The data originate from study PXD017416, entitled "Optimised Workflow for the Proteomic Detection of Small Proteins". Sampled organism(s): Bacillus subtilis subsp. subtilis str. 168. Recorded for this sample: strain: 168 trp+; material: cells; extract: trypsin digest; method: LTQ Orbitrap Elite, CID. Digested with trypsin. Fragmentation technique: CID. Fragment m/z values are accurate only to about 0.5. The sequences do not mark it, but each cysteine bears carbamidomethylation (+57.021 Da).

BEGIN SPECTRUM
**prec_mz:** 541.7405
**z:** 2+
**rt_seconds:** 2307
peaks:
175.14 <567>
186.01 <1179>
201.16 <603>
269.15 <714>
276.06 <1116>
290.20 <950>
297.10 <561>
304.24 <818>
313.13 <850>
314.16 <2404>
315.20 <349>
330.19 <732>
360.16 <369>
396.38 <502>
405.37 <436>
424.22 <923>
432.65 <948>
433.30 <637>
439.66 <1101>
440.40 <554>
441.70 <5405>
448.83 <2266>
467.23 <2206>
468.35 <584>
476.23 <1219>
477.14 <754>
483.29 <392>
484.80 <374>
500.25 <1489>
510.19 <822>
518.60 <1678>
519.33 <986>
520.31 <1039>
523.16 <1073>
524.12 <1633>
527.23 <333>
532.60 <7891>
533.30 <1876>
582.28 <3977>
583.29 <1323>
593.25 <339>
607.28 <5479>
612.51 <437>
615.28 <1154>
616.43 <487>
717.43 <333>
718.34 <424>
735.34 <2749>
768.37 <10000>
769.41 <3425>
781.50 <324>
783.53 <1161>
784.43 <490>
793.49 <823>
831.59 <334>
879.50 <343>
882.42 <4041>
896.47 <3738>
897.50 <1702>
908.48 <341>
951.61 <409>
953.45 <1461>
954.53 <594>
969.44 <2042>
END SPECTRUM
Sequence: ISFQSDDDR (99%)
PTMs: none; Calculated mass: 1081.4676 Da; Error: -1.1 ppm; From protein: Prephenate dehydrogenase (tyrA, P20692); Order not fixed by the main ion series: none
Explained peaks: 175.14 = y1; 201.16 = b2; 290.20 = y2; 304.24 = y5 2+; 330.19 = b3-H2O; 441.70 = y7 2+; 476.23 = b4; 520.31 = y4; 532.60 = precursor-H2O 2+; 607.28 = y5; 717.43 = y6-H2O; 718.34 = y6-NH3; 735.34 = y6; 793.49 = b7; 882.42 = y7; 908.48 = b8; 969.44 = y8